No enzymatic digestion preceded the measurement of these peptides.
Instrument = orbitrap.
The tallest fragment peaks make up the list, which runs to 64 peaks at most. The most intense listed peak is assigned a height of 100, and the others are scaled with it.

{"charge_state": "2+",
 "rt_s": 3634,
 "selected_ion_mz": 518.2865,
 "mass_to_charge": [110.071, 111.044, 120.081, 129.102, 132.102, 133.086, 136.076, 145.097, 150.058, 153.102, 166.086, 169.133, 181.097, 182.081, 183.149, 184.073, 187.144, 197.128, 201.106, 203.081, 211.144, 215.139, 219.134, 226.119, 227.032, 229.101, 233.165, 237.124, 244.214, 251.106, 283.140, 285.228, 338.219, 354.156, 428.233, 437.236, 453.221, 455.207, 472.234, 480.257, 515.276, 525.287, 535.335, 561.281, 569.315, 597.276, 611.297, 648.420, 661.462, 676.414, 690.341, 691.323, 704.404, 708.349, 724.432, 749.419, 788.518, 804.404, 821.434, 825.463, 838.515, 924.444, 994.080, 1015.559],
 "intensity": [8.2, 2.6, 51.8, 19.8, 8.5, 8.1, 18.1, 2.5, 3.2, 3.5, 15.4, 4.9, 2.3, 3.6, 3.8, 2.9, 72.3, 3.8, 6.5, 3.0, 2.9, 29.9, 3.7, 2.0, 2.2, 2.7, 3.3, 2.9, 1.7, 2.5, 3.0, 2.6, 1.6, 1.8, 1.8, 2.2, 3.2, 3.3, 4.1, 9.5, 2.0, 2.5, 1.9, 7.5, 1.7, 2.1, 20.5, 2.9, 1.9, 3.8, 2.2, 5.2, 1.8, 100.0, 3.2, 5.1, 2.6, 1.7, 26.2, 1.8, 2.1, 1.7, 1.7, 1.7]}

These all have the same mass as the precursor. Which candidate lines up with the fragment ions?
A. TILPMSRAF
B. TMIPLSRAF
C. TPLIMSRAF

A. The counts of b and y ions that match are 7 for A, 3 for B and 4 for C.

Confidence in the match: confident
Labelled peaks:
120.08,imm. F
166.09,y1
183.15,int. LP-CO
187.14,a2
197.13,b2-H2O
201.11,int. PM-CO
211.14,int. LP
215.14,b2
229.10,int. PM
237.12,y2
472.23,int. PMSR
480.26,y4
611.30,y5
690.34,y6-H2O
691.32,y6-NH3
708.35,y6
804.40,y7-NH3
821.43,y7